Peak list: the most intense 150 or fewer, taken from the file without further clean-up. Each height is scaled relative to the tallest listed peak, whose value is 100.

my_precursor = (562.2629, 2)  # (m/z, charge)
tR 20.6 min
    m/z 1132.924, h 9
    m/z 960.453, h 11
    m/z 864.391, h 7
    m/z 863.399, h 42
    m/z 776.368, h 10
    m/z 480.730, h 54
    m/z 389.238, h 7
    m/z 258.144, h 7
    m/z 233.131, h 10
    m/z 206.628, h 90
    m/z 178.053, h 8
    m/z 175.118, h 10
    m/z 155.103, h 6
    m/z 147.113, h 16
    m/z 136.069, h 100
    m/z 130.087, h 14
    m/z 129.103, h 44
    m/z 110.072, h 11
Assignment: YPSEEELEK 0.99
Calculated monoisotopic mass: 1122.5081 Da
Mass error: +2.8 ppm
Protein match: Sulfhydrogenase 2 subunit alpha (shyA, E7FHC4)
Residues: 167-175
Protein's organism: Pyrococcus furiosus
Fragment matches: {"129.103": "y1-H2O", "130.087": "y1-NH3", "147.113": "y1", "233.131": "a2", "258.144": "y2-H2O", "389.238": "y3", "480.730": "y8++", "776.368": "y6", "863.399": "y7", "960.453": "y8"}

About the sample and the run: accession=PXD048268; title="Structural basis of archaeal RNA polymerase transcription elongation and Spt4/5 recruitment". Species of origin: Pyrococcus furiosus. His-tag pulldown on MagneHis beads from lysed cells, acetone precipitation, SDS-PAGE with 23 gel slices, in-gel trypsin digestion, C18 nanoLC, Q Exactive HF DDA Top30; Mascot-merged results per lane. The sample: material: His-tag affinity eluate from cell lysate; genotype: His-tagged rpoD (RNA polymerase subunit D); treatment: pulldown bait: His-tagged RNA polymerase; time: 12 hours growth; medium: half-strength SME with yeast extract, peptone, pyruvate; setting: 95 °C, anaerobic. The enzyme used for digestion was trypsin. Instrument: Q Exactive HF.